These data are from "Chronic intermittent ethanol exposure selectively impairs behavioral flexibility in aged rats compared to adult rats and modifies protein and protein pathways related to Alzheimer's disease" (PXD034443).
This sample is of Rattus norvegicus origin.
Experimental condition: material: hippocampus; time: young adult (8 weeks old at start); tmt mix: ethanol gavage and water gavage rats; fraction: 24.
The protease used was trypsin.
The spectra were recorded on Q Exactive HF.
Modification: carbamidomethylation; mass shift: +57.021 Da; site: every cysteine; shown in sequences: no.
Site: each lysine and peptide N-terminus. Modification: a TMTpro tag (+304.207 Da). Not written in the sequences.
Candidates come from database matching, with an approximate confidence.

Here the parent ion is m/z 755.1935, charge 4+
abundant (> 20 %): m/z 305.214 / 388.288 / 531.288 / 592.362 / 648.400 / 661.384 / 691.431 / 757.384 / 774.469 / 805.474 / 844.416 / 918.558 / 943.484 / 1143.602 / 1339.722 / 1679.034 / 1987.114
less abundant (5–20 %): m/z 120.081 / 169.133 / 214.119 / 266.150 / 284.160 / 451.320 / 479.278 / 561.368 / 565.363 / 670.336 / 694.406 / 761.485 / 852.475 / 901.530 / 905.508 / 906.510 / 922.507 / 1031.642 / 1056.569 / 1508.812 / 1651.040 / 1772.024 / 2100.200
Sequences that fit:
1. SSLVNLLSQKPVSIVSPEPGTTR (prob. 99%)
Chemical formula: C121[13C]14H231N31[15N]4O41
Monoisotopic mass: 3016.7418 Da
Intensity explained: 78%
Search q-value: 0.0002
Protein match: 5-taurinomethyluridine-[tRNA] synthase subunit GTPB3, mitochondrial (Gtpbp3, Q5PQQ1)
Position in protein: 263-285
Taxon: Rattus norvegicus
Precursor neutral mass: 3016.745 Da
Order taken from the database: S1-S2, S8-Q9, P11-V12, P17-E18, P19-R23
Fragment assignments:
b5: 805.474
y13: 1339.722
b10: 1679.034
b6: 918.558
b4: 691.431
y8: 844.416
b3: 592.362
y7: 757.384
y5: 531.288
SQK internal: 648.400
y16: 1987.114
y9: 943.484
intact tag: 305.214
y11: 1143.602
y14: 1772.024
a10: 1651.040
b7: 1031.642
y17: 2100.200
LSQK internal: 761.485
VN internal: 214.119
y5^2: 266.150
y10: 1056.569
QK internal: 561.368
PVS internal: 284.160
b2: 479.278
b6-17: 901.530
Likely also present: IDQLM(+15.99)IEMDGTENK [z=3] - y1 451.320, y2 565.363, b3 661.384, y3 694.406, b4 774.469, y5 852.475